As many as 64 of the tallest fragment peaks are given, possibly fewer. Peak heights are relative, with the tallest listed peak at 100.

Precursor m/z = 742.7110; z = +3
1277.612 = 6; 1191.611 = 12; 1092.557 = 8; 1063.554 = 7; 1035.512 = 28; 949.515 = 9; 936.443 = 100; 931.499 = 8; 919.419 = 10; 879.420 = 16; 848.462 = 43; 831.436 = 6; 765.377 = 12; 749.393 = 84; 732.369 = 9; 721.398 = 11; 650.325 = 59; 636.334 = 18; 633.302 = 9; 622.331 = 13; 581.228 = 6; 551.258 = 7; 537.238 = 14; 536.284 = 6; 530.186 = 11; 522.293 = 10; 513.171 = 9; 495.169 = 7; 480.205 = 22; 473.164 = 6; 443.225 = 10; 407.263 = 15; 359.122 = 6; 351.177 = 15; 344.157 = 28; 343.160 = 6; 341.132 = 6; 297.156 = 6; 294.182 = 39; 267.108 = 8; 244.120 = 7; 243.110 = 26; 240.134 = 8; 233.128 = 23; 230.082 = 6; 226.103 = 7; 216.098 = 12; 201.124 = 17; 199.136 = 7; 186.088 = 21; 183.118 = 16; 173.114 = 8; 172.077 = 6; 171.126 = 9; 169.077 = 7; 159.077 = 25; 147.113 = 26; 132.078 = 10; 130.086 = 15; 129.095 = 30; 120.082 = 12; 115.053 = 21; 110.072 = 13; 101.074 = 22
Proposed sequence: VNHEGLVVTGGQVGNENDIFK
P(correct): 0.99
Modified residues: none
Formula: C96H152N28O33
Calculated monoisotopic mass: 2225.1077 Da
Share of listed intensity explained: 73%
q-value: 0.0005
Fragment assignments:
y1	147.113
y2	294.182
y3	407.263
y4	522.293
y5	636.334
y6	765.377
y7	879.420
y8	936.443
y9	1035.512
y12	1277.612
b3	351.177
b5	537.238
b6	650.325
b7	749.393
b8	848.462
b9	949.515
b11	1063.554
b12	1191.611
y1-17	130.086
y8-17	919.419
b6-17	633.302
b7-17	732.369
b8-17	831.436
b9-18	931.499
a6	622.331
a7	721.398
internal-TG	159.077
internal-GQ	186.088
internal-VT	201.124
internal-TGG	216.098
internal-GGQ	243.110
internal-HE	267.108
internal-NDI	343.160
internal-TGGQ	344.157
internal-END	359.122
internal-NEND	473.164
Imm-H	110.072
Imm-F	120.082

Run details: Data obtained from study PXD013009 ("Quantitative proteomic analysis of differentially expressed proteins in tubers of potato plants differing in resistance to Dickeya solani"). The material is from Solanum tuberosum. Lyophilized tuber tissue solubilized in ammonium bicarbonate/SDS, acetone precipitated, Lys-C and trypsin digested; nanoACQUITY BEH C18 nano-LC (5-35% acetonitrile, 180 min) coupled to Q Exactive, data-dependent MS/MS. Sample details: material: tuber tissue. Enzyme used for proteolysis: trypsin. Note that the instrument was Q Exactive.